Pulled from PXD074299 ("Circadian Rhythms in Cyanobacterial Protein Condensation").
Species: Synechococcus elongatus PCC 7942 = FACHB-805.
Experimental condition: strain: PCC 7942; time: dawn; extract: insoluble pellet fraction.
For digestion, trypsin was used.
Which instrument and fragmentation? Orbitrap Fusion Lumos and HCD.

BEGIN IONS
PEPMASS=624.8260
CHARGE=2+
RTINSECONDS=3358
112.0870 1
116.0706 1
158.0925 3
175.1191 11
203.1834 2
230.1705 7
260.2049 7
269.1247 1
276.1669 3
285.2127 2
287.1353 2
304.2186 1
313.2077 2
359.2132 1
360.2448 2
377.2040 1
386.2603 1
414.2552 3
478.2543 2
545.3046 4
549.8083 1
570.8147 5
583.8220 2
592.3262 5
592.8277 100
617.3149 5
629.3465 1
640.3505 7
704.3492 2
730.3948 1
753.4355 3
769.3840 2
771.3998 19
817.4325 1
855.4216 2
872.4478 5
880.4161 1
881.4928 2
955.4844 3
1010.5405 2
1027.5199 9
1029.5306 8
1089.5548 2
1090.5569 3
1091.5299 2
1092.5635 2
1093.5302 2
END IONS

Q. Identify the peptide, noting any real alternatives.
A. {"[TMT6plex]-M[Oxidation]TPELQER": 0.99}

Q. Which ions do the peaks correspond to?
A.
  175.1191 y1
  545.3046 y4
  771.3998 y6
  872.4478 y7
  377.2040 b1
  478.2543 b2
  704.3492 b4
  817.4325 b5
  158.0925 y1-NH3
  287.1353 y2-NH3
  855.4216 y7-NH3
  414.2552 b2-CH4SO
  640.3505 b4-CH4SO
  753.4355 b5-CH4SO
  881.4928 b6-CH4SO
  1010.5405 b7-CH4SO
  592.8277 prec-CH4SO++
  112.0870 imm. R-NH3
  230.1705 whole tag

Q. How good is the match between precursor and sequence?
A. The m/z should be 624.8264 in theory, so the error is -0.7 ppm.